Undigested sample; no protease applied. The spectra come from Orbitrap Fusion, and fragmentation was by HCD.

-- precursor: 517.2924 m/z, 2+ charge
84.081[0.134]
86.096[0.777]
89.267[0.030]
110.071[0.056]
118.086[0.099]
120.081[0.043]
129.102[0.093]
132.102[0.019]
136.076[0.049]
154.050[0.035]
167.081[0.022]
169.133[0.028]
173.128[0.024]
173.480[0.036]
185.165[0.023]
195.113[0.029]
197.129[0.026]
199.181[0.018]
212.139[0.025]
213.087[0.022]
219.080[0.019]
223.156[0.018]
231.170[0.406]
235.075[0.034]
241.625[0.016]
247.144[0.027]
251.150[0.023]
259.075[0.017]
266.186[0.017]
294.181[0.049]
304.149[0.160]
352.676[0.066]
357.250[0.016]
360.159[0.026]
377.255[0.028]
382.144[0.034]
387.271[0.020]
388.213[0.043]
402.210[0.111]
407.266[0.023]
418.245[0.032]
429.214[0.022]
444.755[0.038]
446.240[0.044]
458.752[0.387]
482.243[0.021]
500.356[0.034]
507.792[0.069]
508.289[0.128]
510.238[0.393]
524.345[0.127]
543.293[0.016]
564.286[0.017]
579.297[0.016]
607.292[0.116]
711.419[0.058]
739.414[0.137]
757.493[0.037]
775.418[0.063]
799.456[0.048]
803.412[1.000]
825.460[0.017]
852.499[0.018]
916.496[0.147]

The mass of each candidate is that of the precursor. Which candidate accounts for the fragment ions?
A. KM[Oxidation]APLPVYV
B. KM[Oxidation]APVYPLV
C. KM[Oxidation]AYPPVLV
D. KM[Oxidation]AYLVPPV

C = KM[Oxidation]AYPPVLV.

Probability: 99%
Peaks accounted for: 84.081 (immonium K-NH3) | 86.096 (immonium L/I) | 118.086 (y(1)) | 136.076 (immonium Y) | 169.133 (int PV-CO) | 195.113 (int PP) | 197.129 (int PV) | 212.139 (b(2)-CH4SO) | 219.080 (int M[Oxidation]A) | 231.170 (y(2)) | 294.181 (int PPV) | 304.149 (b(5)²⁺) | 352.676 (b(6)²⁺) | 382.144 (int M[Oxidation]AY) | 402.210 (b(7)²⁺) | 407.266 (int PPVL) | 429.214 (int AYPP) | 446.240 (b(4)-CH4SO) | 458.752 (b(8)²⁺) | 482.243 (a(4)) | 508.289 (parent-H2O²⁺) | 510.238 (b(4)) | 524.345 (y(5)) | 543.293 (b(5)-CH4SO) | 579.297 (a(5)) | 607.292 (b(5)) | 739.414 (b(7)-CH4SO) | 775.418 (a(7)) | 803.412 (b(7)) | 852.499 (b(8)-CH4SO) | 916.496 (b(8))